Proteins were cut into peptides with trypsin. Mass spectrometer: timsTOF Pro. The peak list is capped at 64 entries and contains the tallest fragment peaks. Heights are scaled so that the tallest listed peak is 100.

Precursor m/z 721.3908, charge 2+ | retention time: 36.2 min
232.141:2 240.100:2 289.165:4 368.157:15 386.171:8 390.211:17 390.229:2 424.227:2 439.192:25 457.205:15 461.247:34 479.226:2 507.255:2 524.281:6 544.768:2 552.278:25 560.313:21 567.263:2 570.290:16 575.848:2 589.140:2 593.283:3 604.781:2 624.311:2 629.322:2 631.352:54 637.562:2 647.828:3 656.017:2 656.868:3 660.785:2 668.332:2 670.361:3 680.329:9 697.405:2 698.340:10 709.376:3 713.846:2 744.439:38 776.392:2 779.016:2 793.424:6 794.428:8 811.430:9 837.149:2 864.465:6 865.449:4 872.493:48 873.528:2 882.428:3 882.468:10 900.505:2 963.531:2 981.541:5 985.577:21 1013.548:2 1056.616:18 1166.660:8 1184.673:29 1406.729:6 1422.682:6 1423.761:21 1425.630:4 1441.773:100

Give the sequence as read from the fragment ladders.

The precursor, m/z 721.3908 with charge state 2+, has neutral mass 1440.767 Da.

y series | from C-terminus | start H2O + H+ (19.018):
y2 232.141: +213.123 = possibly G + R, or N + V (order not shown)
y3 289.165: +57.024 = G
y4 390.211: +101.046 = T
y5 461.247: +71.036 = A
y6 560.313: +99.066 = V
y7 631.352: +71.039 = A
y8 744.439: +113.087 = L/I
y9 872.493: +128.054 = Q
y10 985.577: +113.084 = L/I
y11 1056.616: +71.039 = A
y12 1184.673: +128.057 = Q
From: last y ion; to: whole peptide (MH+); difference: 257.10 = possibly A + W, or E + Q (order not shown)

Take a proton (1.007) as the start and read the b series from the N-terminus:
b 386.171: +385.164 = a gap, left open
b 457.205: +71.034 = A
b 570.290: +113.085 = L/I
b 698.340: +128.050 = Q
b 811.430: +113.090 = L/I
b 882.468: +71.038 = A
b 981.541: +99.073 = V

From these steps alone: [257.10]QALQLAVATG[213.123]. Any L could be I.

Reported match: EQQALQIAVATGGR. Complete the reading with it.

EQ weighs 257.101, for the gap of 257.10.
GR weighs 213.123, for the gap of 213.123.
Calculated mass 1440.768 Da; observed 1440.767 Da.

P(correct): 0.99
Interpreted peaks:
* 1441.773 = prec
* 631.352 = y7
* 872.493 = y9
* 744.439 = y8
* 461.247 = y5
* 1184.673 = y12
* 439.192 = b4-H2O
* 552.278 = b5-H2O
* 985.577 = y10
* 560.313 = y6
* 1056.616 = y11
* 390.211 = y4
* 570.290 = b5
* 368.157 = b3-H2O
* 457.205 = b4
* 698.340 = b6
* 882.468 = b8
* 811.430 = b7
* 680.329 = b6-H2O
* 1166.660 = y12-H2O
* 386.171 = b3
* 793.424 = b7-H2O
* 864.465 = b8-H2O
* 981.541 = b9
* 865.449 = b8-NH3
* 289.165 = y3
* 656.868 = y13++
* 963.531 = b9-H2O
* 232.141 = y2
* 240.100 = b2-H2O